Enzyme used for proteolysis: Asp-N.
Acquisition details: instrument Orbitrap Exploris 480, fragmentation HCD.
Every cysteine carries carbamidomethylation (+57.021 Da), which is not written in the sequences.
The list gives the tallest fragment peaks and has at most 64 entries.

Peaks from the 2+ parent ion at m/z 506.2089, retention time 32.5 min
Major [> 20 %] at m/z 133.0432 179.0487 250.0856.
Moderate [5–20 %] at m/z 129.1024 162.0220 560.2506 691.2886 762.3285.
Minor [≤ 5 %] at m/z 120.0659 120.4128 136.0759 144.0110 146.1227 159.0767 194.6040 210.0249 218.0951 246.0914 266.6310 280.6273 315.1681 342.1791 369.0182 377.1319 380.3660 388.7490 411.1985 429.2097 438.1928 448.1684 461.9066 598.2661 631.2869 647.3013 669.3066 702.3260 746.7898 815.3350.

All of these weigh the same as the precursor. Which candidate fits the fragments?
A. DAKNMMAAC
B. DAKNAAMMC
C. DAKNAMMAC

DAKNMMAAC, candidate A. How many b and y ions does each candidate match? 8 for A, 4 for B and 6 for C.

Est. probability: 0.99
Fragment matches: [(133.0432, "immonium C(cam)"), (159.0767, "a2"), (179.0487, "y1"), (218.0951, "internal NM-CO"), (246.0914, "internal NM"), (250.0856, "y2"), (280.6273, "b5 2+"), (315.1681, "b3"), (377.1319, "internal NMM"), (411.1985, "b4-H2O"), (429.2097, "b4"), (448.1684, "internal NMMA"), (560.2506, "b5"), (691.2886, "b6"), (762.3285, "b7")]